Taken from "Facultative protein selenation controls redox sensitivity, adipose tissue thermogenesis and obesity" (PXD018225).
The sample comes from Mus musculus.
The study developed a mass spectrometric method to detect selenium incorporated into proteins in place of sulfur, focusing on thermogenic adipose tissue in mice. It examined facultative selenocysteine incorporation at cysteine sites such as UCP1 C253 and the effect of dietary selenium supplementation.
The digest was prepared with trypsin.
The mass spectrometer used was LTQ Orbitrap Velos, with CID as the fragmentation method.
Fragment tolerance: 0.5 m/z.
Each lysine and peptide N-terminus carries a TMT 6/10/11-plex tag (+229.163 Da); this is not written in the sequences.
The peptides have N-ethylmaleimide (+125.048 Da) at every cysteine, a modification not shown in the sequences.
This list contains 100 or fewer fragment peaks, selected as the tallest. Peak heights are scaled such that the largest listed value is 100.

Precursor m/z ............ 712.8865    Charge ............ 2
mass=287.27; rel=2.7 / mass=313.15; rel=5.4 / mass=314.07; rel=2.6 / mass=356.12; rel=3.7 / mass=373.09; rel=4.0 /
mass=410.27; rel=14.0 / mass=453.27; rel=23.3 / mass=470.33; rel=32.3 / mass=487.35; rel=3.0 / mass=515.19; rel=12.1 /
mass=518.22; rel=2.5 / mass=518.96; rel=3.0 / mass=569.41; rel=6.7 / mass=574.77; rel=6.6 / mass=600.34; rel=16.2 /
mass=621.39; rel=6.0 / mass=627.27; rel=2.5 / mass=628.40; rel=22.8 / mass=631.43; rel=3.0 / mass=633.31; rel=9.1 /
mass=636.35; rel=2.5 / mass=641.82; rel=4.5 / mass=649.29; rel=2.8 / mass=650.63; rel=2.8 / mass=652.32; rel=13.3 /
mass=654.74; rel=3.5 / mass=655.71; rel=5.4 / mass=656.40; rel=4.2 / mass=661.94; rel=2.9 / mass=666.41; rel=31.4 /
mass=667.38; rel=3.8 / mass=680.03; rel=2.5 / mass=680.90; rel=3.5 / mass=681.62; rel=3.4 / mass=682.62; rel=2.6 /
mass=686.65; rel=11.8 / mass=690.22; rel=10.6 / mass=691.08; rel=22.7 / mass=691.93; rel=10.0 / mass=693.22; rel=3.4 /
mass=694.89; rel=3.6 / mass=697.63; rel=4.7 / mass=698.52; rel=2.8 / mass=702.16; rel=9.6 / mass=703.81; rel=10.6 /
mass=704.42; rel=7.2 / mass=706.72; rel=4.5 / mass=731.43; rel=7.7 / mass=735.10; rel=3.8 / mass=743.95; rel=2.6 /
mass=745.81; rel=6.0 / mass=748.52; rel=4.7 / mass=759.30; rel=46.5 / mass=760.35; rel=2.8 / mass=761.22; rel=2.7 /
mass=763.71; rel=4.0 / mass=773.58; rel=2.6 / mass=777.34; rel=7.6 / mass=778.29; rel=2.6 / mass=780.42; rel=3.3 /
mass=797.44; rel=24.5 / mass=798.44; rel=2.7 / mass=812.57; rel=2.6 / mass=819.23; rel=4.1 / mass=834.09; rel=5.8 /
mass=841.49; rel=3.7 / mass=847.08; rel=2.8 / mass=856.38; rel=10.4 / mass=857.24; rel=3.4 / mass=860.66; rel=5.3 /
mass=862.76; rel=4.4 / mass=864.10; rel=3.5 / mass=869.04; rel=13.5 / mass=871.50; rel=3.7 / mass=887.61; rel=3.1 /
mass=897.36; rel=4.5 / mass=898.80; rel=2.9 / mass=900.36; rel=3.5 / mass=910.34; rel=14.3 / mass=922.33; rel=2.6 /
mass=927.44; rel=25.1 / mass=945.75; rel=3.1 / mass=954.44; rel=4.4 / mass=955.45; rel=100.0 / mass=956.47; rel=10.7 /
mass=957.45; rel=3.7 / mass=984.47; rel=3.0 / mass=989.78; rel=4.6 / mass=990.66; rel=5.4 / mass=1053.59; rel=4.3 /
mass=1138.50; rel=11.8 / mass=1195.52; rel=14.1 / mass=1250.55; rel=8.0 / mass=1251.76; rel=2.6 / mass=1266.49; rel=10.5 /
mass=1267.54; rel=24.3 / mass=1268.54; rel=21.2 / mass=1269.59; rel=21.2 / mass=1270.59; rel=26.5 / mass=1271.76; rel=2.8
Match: GCIMPVPPTR
Reliability: 99%
Molecular formula: C60[13C]4H106N15[15N]O16S2; Monoisotopic mass: 1423.7519 Da; Explained intensity: 49%; Bond coverage: 8 of 9; Protein: 4-hydroxyphenylpyruvate dioxygenase-like protein (Hpdl, Q8K248); Precursor neutral mass: 1423.758 Da
Matched peaks:
287.27 → b1
356.12 → y3-NH3
373.09 → y3
453.27 → y4-NH3
470.33 → y4
487.35 → a2
515.19 → b2
569.41 → y5
600.34 → a3
628.40 → b3
649.29 → y6-NH3
666.41 → y6
667.38 → y6 isotope
703.81 → prec-H2O^2+
731.43 → a4
759.30 → b4
760.35 → b4 isotope
797.44 → y7
798.44 → y7 isotope
856.38 → b5
857.24 → b5 isotope
910.34 → y8
927.44 → a6
955.45 → b6
956.47 → b6 isotope
1138.50 → y9
1250.55 → b9